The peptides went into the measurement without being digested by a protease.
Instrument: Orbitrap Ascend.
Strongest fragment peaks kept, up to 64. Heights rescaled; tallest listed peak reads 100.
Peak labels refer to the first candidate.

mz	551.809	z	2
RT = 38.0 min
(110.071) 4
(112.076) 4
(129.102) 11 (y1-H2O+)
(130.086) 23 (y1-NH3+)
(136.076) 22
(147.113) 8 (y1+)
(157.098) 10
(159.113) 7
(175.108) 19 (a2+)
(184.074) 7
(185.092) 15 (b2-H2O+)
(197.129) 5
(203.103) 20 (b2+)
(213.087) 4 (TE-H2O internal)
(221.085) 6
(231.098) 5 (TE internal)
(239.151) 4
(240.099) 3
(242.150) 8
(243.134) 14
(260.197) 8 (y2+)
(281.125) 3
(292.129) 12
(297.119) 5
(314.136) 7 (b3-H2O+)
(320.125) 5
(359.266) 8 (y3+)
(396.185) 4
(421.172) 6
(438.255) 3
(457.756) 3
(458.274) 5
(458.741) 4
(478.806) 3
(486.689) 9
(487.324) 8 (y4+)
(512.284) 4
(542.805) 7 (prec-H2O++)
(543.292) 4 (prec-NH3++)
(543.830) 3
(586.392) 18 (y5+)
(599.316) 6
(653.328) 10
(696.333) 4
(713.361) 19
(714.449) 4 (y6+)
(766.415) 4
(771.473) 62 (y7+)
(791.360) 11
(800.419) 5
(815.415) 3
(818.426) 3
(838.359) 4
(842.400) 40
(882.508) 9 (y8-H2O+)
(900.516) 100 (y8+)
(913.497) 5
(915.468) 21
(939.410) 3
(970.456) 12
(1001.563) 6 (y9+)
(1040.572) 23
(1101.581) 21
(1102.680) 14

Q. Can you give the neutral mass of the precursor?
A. 1101.603 Da, calculated as (m/z − 1.00728) × 2.

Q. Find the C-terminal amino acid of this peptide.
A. Lysine, i.e. K.

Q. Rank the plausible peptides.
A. TTEGQVQVLK - secure, 99%

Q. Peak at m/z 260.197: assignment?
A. The m/z 260.197 peak is y2+, meaning the last 2 residues (LK), charge 1+.

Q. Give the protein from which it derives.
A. Importin-11 (IPO11, Q9UI26), residues 741 to 750.